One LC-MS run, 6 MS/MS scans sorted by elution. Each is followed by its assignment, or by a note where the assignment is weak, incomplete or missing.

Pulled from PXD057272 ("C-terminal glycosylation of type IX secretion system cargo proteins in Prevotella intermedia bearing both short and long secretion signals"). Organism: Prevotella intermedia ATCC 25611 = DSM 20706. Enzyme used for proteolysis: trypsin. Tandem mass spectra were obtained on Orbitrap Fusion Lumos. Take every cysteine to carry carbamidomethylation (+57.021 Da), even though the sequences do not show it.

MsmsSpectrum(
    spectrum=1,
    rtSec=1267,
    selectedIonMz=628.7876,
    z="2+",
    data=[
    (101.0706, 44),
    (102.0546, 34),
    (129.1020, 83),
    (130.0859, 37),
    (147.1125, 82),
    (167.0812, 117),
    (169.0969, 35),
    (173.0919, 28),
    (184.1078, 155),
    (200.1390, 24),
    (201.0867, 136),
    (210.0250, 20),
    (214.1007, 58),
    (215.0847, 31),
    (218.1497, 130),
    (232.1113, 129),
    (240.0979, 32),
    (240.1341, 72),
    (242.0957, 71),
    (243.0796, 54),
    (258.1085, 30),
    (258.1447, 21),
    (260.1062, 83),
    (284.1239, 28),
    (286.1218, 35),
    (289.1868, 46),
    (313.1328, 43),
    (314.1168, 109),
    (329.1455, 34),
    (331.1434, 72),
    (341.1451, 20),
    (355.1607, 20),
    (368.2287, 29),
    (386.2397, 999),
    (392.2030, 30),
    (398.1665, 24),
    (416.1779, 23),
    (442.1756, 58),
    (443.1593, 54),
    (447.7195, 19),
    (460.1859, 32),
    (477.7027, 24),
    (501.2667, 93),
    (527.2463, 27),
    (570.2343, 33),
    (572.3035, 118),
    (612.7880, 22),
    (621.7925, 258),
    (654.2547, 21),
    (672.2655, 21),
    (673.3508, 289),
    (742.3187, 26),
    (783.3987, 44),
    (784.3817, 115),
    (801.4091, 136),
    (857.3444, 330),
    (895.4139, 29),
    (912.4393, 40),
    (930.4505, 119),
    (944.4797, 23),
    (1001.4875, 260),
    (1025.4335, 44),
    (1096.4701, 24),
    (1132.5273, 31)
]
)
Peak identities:
- y9-64, 944.4797
- imm Q, 101.0706
- imm E, 102.0546
Proposed sequence: TM(+15.99)AAQM(+15.99)LSESR
ID confidence: low

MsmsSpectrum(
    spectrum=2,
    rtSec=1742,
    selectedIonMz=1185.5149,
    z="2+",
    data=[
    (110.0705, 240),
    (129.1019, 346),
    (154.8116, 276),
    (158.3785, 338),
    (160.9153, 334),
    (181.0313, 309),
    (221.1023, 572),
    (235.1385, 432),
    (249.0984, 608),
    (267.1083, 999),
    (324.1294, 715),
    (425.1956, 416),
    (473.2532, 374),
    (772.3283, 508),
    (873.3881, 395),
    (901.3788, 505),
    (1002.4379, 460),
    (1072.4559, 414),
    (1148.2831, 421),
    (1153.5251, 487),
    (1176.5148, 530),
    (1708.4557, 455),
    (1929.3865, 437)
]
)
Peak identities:
- b2, 267.1083
- b3, 324.1294
- b7, 772.3283
- b8, 901.3788
- y1-18, 129.1019
- y8-64, 1002.4379
- b2-18, 249.0984
- prec-18^2, 1176.5148
- imm H, 110.0705
Proposed sequence: EHGFSVDEKQFEEEM(+15.99)EQQK
ID confidence: low

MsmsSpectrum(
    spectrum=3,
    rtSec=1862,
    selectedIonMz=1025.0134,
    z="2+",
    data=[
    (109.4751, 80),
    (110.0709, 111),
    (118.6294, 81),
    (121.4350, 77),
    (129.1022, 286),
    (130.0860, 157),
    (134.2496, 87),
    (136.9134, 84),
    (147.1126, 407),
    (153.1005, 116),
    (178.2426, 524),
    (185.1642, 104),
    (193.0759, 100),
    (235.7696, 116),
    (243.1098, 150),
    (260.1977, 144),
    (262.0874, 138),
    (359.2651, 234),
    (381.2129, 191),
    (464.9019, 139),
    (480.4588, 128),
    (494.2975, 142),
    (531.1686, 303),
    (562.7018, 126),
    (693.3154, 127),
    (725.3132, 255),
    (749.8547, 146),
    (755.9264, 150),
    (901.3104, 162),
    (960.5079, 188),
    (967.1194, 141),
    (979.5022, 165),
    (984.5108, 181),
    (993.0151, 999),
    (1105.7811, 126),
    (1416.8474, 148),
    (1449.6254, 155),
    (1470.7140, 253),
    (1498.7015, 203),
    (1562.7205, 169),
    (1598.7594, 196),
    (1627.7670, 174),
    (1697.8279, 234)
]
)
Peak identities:
- y1, 147.1126
- y2, 260.1977
- y3, 359.2651
- b3, 262.0874
- b14, 1449.6254
- b14^2, 725.3132
- b15, 1562.7205
- y1-18, 129.1022
- y1-17, 130.0860
- y14-18^2, 755.9264
- b15-64, 1498.7015
- prec-64^2, 993.0151
- internal GGQ, 243.1098
Proposed sequence: M(+15.99)GGQMGGDRVTTQNLQVLK
ID confidence: moderate
Alternative assignments: MGGQM(+15.99)GGDRVTTQNLQVLK, very low
Too few site-determining ions to place the modification firmly.
Protein's organism: Prevotella intermedia

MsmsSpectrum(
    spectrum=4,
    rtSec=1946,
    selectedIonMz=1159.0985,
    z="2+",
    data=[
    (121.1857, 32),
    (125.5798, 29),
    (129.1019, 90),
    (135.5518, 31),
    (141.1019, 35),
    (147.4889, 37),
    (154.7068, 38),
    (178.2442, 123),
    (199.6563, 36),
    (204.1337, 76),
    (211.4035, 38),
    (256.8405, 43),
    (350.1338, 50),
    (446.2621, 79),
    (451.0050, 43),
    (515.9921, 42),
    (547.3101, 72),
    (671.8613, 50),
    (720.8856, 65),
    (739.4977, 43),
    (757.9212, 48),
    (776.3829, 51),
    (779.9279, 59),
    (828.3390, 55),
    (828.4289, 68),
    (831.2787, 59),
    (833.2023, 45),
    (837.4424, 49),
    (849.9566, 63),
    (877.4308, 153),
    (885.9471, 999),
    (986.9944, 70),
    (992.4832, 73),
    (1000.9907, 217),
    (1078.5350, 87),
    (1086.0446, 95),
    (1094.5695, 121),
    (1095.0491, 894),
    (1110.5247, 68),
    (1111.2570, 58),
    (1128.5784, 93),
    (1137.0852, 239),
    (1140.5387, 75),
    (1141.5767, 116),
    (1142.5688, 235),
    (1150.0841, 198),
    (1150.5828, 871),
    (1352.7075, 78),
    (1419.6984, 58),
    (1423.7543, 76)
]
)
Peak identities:
- y2, 204.1337
- y4, 446.2621
- y5, 547.3101
- y7, 776.3829
- y8, 877.4308
- y13, 1419.6984
- b14^2, 720.8856
- b16^2, 828.4289
- b17^2, 885.9471
- b19^2, 1000.9907
- b21^2, 1086.0446
- y1-18, 129.1019
- b11-18, 1141.5767
- b11-17, 1142.5688
- b13-17, 1352.7075
- b14-17, 1423.7543
- b19-17^2, 992.4832
- prec-18^2, 1150.0841
- prec-17^2, 1150.5828
Proposed sequence: RLTAGGRGEFNPLATNDTELGK
ID confidence: high
Modified residues: none | Calculated mass: 2316.1822 Da | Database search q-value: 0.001

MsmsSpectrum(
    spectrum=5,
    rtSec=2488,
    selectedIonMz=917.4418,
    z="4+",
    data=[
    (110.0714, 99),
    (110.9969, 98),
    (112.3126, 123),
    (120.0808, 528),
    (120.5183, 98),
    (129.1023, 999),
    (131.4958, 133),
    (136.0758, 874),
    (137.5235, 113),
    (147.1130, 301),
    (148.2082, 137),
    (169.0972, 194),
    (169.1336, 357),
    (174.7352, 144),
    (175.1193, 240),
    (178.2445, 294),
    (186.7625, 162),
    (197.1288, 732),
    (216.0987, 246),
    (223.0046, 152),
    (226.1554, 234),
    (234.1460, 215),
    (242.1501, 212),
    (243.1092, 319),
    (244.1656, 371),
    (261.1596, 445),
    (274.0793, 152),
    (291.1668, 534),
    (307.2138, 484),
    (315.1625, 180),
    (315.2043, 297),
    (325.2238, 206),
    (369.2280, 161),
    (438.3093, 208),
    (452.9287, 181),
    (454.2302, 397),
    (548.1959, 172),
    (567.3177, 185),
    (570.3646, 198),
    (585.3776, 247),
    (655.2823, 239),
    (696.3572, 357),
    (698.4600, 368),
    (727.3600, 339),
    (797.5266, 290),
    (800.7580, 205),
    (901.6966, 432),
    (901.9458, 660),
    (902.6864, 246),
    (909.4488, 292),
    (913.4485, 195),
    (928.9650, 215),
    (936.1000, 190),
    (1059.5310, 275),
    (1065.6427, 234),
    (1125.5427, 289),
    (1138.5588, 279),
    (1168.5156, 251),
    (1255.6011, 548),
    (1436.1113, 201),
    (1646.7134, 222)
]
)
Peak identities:
- y1, 147.1130
- y2, 234.1460
- y3, 291.1668
- y4, 454.2302
- y5, 567.3177
- y6, 696.3572
- b2, 226.1554
- b3, 325.2238
- b4, 438.3093
- b5, 585.3776
- b6, 698.4600
- b7, 797.5266
- y1-18, 129.1023
- y11-64, 1255.6011
- b3-18, 307.2138
- internal PVIFL, 570.3646
- imm F, 120.0808
- imm Y, 136.0758
Proposed sequence: KPVIFLVNQLDSDKCDFDNVM(+15.99)NSM(+15.99)KEIYGSK
ID confidence: high
Modified residues: oxidation on M21 and oxidation on M24 | Calculated mass: 3665.7416 Da | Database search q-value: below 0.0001

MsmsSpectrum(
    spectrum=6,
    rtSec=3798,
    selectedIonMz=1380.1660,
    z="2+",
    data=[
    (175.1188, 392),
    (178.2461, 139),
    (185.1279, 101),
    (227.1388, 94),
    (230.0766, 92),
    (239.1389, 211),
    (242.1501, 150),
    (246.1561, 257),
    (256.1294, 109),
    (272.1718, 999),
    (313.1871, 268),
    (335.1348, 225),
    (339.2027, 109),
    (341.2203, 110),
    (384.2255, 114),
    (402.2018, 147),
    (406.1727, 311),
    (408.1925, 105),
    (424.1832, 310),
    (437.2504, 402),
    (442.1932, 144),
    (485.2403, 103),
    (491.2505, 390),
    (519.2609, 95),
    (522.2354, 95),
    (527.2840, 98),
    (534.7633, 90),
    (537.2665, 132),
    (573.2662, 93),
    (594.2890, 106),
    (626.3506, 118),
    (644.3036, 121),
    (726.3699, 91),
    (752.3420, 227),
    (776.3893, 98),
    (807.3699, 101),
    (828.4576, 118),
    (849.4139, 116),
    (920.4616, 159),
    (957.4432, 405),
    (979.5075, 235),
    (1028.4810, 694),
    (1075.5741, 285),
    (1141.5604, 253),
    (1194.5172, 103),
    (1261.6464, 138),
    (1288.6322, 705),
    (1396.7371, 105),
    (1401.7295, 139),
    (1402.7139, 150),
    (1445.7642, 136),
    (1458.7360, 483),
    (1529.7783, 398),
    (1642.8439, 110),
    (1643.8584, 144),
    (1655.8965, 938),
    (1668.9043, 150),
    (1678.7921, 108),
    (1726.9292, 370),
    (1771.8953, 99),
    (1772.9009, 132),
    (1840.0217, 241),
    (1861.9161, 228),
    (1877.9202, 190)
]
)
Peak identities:
- y1, 175.1188
- y3, 437.2504
- y8, 957.4432
- y9, 1028.4810
- y10, 1141.5604
- y11, 1288.6322
- y13, 1458.7360
- y14, 1529.7783
- y15, 1642.8439
- y16, 1771.8953
- b5, 442.1932
- b5-18, 424.1832
- b6-18, 537.2665
- b7-18, 594.2890
- a3, 256.1294
- internal GGD, 230.0766
- internal ALG, 242.1501
- internal GNSF, 406.1727
- y15 13C, 1643.8584
- y16 13C, 1772.9009
Proposed sequence: EGPSALGFGGDELAGLFIAGNSFDYVR
ID confidence: high
Modified residues: none | Calculated mass: 2758.3239 Da | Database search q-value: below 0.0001